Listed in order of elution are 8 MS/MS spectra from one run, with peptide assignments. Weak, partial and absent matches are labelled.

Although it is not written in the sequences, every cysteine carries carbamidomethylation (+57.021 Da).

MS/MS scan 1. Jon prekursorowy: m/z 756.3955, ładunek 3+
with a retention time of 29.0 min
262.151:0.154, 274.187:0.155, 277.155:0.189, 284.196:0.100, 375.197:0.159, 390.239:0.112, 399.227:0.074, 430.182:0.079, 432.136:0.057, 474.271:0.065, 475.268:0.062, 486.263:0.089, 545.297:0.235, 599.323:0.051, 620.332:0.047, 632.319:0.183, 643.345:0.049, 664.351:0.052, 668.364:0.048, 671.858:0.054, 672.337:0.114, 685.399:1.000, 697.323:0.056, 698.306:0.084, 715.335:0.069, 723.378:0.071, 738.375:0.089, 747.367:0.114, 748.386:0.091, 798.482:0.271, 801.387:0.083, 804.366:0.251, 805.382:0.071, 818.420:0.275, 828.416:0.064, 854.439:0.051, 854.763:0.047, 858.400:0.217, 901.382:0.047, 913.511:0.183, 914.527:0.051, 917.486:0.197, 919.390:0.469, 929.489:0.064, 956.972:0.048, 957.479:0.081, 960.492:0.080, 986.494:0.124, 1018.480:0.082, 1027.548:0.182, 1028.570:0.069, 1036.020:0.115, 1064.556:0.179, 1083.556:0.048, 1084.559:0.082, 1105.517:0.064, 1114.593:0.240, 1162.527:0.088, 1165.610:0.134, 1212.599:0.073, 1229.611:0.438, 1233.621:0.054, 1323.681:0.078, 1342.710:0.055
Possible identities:
1. VPVDFVRVPESALGEGEPDVR (confidence 90%)
Precursor neutral mass: 2266.165 Da
Fragment matches:
ion	m/z
y2	274.187
y4	486.263
y6	672.337
y20 3+	723.378
y7	801.387
b16-NH3 2+	818.420
y8	858.400
y18 2+	986.494
y19 2+	1036.020
y20 2+	1084.559
Likely co-fragmented peptide: GMGTTFVCLAVGGNK (2+), giving y4 375.197, y5 474.271, y9 917.486, y10 1064.556, y11 1165.610, y13 1323.681

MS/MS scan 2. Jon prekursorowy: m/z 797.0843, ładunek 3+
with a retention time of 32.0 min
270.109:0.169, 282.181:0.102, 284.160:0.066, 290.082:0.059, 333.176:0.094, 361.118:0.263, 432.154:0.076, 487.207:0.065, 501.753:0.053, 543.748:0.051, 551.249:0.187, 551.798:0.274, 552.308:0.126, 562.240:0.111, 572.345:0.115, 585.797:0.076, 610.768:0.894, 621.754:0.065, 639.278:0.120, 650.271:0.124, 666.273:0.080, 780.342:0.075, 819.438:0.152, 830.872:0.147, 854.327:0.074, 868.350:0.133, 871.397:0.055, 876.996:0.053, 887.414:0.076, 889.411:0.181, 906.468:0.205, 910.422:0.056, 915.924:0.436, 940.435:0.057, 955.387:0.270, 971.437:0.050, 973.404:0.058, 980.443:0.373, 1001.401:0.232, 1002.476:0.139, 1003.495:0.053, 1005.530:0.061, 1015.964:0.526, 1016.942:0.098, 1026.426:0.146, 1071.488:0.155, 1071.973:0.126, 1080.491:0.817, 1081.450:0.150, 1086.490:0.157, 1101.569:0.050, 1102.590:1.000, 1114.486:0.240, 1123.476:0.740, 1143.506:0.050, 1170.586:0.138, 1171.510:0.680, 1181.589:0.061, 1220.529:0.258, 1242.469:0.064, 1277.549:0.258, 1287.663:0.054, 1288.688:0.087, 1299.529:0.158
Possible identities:
1. EKVSCDAVLVSVPVSPSFELAR (confidence 90%)
Precursor neutral mass: 2388.231 Da
Fragment matches:
ion	m/z
SVP internal	284.160
b9 2+	501.753
y10 2+	551.798
b11-H2O 2+	585.797
y7	819.438
b8-H2O	871.397
b8	889.411
y8	906.468
y9	1005.530
b10	1101.569
y10	1102.590
b11-H2O	1170.586
b12	1287.663
y12	1288.688

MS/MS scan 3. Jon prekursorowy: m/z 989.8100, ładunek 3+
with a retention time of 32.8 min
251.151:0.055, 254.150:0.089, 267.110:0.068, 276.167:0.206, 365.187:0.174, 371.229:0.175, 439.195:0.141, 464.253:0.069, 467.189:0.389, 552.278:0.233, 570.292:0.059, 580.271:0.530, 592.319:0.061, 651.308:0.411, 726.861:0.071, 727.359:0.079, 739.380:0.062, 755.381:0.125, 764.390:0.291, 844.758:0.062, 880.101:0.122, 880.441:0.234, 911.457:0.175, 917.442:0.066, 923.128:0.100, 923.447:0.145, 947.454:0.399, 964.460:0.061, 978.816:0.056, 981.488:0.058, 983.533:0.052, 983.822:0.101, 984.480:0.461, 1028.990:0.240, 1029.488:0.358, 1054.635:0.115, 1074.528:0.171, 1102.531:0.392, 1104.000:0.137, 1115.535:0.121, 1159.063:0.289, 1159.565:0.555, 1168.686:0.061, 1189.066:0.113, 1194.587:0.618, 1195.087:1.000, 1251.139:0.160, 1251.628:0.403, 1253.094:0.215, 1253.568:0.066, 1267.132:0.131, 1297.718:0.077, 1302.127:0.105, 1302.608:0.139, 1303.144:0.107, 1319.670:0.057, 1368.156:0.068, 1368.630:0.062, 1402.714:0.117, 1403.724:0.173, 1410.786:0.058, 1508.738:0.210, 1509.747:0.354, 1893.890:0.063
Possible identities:
1. AEEHLALFYPQTDAERDELFQVMSK (confidence 99%)
Precursor neutral mass: 2966.408 Da
Fragment matches:
ion	m/z
HL internal	251.151
EH internal	267.110
y3	365.187
a4	439.195
y4	464.253
b4	467.189
a5	552.278
b5	580.271
y5	592.319
b6	651.308
y12 2+	726.861
y12 2+ isotope	727.359
y6	739.380
b7	764.390
y22 3+	880.101
y22 3+ isotope	880.441
b8	911.457
y16 2+	947.454
y8	981.488
parent-H2O 3+	983.822
y17 2+	1028.990
y17 2+ isotope	1029.488
b9	1074.528
y18 2+	1102.531
y19 2+	1159.063
y19 2+ isotope	1159.565
y20 2+	1194.587
y20 2+ isotope	1195.087
y21 2+	1251.139
b22 2+	1302.127
y22 2+	1319.670
y16	1893.890

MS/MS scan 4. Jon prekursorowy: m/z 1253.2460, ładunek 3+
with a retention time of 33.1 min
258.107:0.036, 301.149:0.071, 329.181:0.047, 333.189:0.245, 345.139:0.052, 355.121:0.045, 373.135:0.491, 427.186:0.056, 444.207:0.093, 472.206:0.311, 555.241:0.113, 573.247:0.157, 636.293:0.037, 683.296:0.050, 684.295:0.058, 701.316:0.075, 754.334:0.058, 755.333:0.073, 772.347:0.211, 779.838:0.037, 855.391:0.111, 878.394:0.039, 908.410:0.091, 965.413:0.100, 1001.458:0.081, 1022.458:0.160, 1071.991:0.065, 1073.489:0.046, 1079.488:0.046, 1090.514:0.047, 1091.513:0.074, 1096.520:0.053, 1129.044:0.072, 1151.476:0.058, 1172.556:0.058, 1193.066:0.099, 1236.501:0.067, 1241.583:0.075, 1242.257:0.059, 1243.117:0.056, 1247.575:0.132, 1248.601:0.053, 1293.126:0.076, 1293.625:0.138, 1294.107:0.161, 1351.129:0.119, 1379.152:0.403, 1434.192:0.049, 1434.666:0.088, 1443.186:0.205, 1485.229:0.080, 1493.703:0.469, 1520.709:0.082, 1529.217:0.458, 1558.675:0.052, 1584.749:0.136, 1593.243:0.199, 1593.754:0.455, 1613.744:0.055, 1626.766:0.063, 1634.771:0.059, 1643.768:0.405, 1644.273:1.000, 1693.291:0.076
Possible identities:
1. DGAEVTQATQGDTVELVLDRTPFYGESGGQMGDTGR (confidence 90%)
Precursor neutral mass: 3756.716 Da
Fragment matches:
ion	m/z
GAE internal	258.107
TQA internal	301.149
VTQ internal	329.181
y3	333.189
a4	345.139
b4-H2O	355.121
b4	373.135
a5	444.207
b5	472.206
b6-H2O	555.241
b6	573.247
b7-H2O	683.296
b7-NH3	684.295
b7	701.316
b8-H2O	754.334
b8-NH3	755.333
b8	772.347
y15 2+	779.838
b9-H2O	855.391
y9	878.394
y17 2+	908.410
y10	965.413
b10	1001.458
y19 2+	1022.458
y20 2+	1071.991
y12	1151.476
y22 2+	1193.066
parent-NH3 3+	1247.575
y24 2+	1293.126
y24 2+ isotope	1293.625
y26 2+	1379.152
y27-H2O 2+	1434.192
y27-NH3 2+	1434.666
y27 2+	1443.186
y28 2+	1493.703
y29-NH3 2+	1520.709
y29 2+	1529.217
y15	1558.675
y30-NH3 2+	1584.749
y30 2+	1593.243
y30 2+ isotope	1593.754
y31-H2O 2+	1634.771
y31 2+	1643.768
y31 2+ isotope	1644.273
y32 2+	1693.291

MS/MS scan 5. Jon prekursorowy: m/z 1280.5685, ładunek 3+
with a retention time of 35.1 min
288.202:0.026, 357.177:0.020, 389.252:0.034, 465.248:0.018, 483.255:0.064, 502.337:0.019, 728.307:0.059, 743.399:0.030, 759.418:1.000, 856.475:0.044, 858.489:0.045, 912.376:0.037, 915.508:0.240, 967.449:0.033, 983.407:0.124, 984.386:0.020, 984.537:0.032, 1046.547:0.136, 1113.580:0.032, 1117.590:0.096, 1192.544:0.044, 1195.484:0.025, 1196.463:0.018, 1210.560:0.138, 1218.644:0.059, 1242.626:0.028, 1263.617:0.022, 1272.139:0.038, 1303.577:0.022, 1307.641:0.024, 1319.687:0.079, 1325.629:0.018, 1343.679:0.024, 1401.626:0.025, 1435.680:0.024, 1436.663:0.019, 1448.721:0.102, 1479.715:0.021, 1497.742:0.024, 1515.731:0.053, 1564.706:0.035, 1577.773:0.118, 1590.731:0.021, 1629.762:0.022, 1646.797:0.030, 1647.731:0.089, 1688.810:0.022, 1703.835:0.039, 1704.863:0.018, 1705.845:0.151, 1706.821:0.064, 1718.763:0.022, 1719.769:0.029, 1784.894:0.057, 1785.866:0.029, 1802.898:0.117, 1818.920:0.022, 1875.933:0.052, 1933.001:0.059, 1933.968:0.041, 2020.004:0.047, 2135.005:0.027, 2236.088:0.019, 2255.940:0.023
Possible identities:
1. TAAPAAPLSEDGEPPCPACGTAAPLLEGACSDCGLQLD (confidence 60%)
2. another sequence or form (confidence 40%)
Precursor neutral mass: 3838.684 Da
Fragment matches:
ion	m/z
y3-H2O	357.177
b6-H2O	465.248
b6	483.255
b13-H2O	1192.544
y11	1195.484
b13	1210.560
b16	1564.706
y15	1647.731
y16	1718.763
y16 isotope	1719.769
Likely co-fragmented peptide: LVLTDSGGLQEETTAMGVPCLTLR (2+), giving y2 288.202, y3 389.252, y4 502.337, b8 743.399, y6 759.418, b9 856.475, y7 858.489, y8 915.508, b10 984.537, y9 1046.547, b11 1113.580, y10 1117.590, b12 1242.626, y12 1319.687, y13 1448.721, y14 1577.773, b16 1646.797, y16 1818.920, y17 1875.933, y20 2135.005

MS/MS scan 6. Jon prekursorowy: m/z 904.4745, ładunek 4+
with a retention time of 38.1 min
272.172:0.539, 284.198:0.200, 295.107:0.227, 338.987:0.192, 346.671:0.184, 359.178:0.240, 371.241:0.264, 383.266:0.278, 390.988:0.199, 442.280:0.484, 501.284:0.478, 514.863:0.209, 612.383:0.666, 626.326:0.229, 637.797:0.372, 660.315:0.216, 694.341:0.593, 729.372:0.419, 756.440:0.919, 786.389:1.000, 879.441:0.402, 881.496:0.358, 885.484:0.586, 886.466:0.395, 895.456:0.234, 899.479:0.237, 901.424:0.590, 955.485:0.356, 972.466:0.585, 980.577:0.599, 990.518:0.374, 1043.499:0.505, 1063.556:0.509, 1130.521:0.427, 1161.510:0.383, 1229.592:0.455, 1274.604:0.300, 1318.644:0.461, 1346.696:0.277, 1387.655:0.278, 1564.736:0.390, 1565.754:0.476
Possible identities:
1. AVLVLQAGEVPPSINFEHPTPEFAWEGSGLAVPR (confidence 90%)
Precursor neutral mass: 3613.869 Da
Fragment matches:
ion	m/z
y2	272.172
b3	284.198
y3	371.241
b4	383.266
y4	442.280
y6	612.383
y8	756.440
y9	885.484
b10	980.577

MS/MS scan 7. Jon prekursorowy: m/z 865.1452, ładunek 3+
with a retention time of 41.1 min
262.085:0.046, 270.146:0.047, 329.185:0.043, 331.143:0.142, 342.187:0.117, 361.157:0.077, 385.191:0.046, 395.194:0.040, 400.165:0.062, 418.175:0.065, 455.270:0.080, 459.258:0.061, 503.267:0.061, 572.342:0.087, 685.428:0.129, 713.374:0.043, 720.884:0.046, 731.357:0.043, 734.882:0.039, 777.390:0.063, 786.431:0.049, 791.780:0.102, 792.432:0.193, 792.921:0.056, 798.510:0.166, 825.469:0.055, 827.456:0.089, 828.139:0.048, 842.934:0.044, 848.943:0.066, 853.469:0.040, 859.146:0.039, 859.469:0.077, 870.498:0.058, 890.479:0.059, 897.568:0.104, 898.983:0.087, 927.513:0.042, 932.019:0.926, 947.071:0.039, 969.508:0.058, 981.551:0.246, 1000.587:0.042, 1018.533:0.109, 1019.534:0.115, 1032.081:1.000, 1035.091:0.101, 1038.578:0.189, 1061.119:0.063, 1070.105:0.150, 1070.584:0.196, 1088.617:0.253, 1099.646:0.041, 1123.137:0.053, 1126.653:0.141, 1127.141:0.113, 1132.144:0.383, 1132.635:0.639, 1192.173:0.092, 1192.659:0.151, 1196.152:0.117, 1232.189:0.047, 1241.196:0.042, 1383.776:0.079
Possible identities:
1. MAQSLTVPLLVMRDPAPLEAWVR (confidence 90%)
Precursor neutral mass: 2592.414 Da
Fragment matches:
ion	m/z
QSL internal	329.185
b3	331.143
b4-H2O	400.165
b4	418.175
b7-H2O	713.374
y12 2+	720.884
y7-NH3	853.469
parent-H2O 3+	859.146
parent-NH3 3+	859.469
y7	870.498
y16 2+	932.019
y17 2+	981.551
y18 2+	1032.081
y9	1038.578
y19 2+	1088.617
y20-H2O 2+	1123.137
y20 2+	1132.144
y21 2+	1196.152
Likely co-fragmented peptide: LPMIATLNDLKEEDLVIILSQPK (3+), giving b3 342.187, b4 455.270, y4 459.258, y5 572.342, y6 685.428, y7 798.510, b9 969.508, y12 1383.776

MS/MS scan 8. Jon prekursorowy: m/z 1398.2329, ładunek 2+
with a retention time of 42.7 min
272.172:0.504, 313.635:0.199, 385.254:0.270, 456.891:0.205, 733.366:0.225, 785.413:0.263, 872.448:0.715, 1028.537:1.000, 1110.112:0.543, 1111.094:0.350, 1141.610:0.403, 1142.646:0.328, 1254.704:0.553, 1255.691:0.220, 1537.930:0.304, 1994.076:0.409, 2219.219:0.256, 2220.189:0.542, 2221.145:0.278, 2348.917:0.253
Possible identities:
1. YQGDLPQGNDGLGLLLLGVSGDEVLPR (confidence 90%)
Precursor neutral mass: 2794.451 Da
Fragment matches:
ion	m/z
y2	272.172
y3	385.254
y7	785.413
y8	872.448
y10	1028.537
y22 2+	1110.112
y11	1141.610
y12	1254.704
y20	1994.076
y22	2219.219

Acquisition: Species of origin: Myxococcus xanthus DK 1622. The sample: strain: DK1622 background; material: cells. The proteins underwent trypsin digestion. The peptide ions were fragmented by HCD; the mass spectrometer was Orbitrap Exploris 480.